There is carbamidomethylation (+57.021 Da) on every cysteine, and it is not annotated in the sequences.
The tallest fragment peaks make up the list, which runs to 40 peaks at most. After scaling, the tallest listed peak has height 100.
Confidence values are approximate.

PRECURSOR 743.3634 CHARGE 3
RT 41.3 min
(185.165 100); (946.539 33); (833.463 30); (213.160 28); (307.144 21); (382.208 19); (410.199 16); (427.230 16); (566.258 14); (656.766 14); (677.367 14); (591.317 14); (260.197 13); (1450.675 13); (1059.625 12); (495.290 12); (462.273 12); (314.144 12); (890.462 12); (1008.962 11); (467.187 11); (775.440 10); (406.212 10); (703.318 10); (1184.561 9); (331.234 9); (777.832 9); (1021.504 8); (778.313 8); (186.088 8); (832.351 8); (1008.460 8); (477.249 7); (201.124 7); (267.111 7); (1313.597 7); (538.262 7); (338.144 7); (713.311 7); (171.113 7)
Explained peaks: 260.197 (y2+ +LK), 331.234 (y3+ +A), 462.273 (y4+ +M), 591.317 (y5+ +E), 775.440 (y7+ +AI), 890.462 (y8+ +D), 1021.504 (y9+ +M), 1184.561 (y10+ +Y), 1313.597 (y11+ +E), 1450.675 (y12+ +H), 1008.460 (y17++), 213.160 (b2+ +LV), 185.165 (a2+), 338.144 (AEH internal), 467.187 (EAEH internal), 1008.962 (y17++ isotope)
Hits:
1) LVEAEHVHEYMDAIEMALK | confident
Mods: none; Elemental formula: C98H154N24O31S2; Intensity explained: 47%; Bond coverage: 11 of 18; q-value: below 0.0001; From protein: Prostaglandin H2 D isomerase (EmuJ_000459050, A0A068Y500); Protein's organism: Echinococcus multilocularis; Order not fixed by the main ion series: L1-V2, E3-V7, A13-I14, L18-K19
Likely interfering peptide: LGANAILGVSLAVCK, charge 2, m/z 743.43; its peaks: 171.113 (b2+), 307.144 (y2+), 406.212 (y3+), 427.230 (b5+), 477.249 (y4+), 677.367 (y6+), 946.539 (y9+), 1059.625 (y10+)

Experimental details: The biological source of the sample is Echinococcus multilocularis. The study characterises the proteome of in vitro grown Echinococcus multilocularis metacestodes, comparing vesicle tissue, vesicle fluid and conditioned culture medium, plus vesicle fluid from infected mice, and uses targeted proteomics to follow uptake of HA-tagged antigen B subunits. Sample details: material: metacestode vesicle tissue; method: nanoLC C18, Q Exactive, data-dependent label-free. The protease here was trypsin. The experiment used HCD for fragmentation.